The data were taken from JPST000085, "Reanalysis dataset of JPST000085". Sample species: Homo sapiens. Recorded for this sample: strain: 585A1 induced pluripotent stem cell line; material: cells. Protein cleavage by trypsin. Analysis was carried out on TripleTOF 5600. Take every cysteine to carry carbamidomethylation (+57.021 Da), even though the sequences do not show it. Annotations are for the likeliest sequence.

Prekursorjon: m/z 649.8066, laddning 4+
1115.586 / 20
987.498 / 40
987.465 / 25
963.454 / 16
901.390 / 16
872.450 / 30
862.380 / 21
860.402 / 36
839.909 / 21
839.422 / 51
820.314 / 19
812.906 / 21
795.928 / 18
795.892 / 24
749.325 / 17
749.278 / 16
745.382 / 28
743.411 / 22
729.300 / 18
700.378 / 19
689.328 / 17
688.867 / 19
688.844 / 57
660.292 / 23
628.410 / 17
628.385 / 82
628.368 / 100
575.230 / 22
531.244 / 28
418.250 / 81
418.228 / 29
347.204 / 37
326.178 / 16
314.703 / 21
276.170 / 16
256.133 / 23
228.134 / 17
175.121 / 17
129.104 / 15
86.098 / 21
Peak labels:
y1 +R	175.121
y2 +T	276.170
y3 +A	347.204
y4 +A	418.250
y6 +PL	628.385
y7 +D	743.411
y8 +E	872.450
y9 +D	987.465
y10 +K	1115.586
y13++ +SSS	688.844
y14++ +I	745.382
y15++ +T	795.892
y16++ +S	839.422
y19+++ +ECV	689.328
b5	531.244
b6 +E	660.292
b7 +C	820.314
b3-H2O	256.133
b8-H2O	901.390
internal-VQ	228.134
immonium L/I	86.098
Rank 1: SSVQEECVSTISSSKDEDPLAATR
Probability correct: 0.99
Modifications: only the fixed ones
Monoisotopic mass: 2595.1970 Da
Share of listed intensity explained: 58%
Bond coverage: 16 of 23
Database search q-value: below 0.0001
Protein: tRNA methyltransferase 10 homolog C (TRMT10C, Q7L0Y3)
Taxon: Homo sapiens
Residues whose order the peaks leave open: S1-E5, P19-L20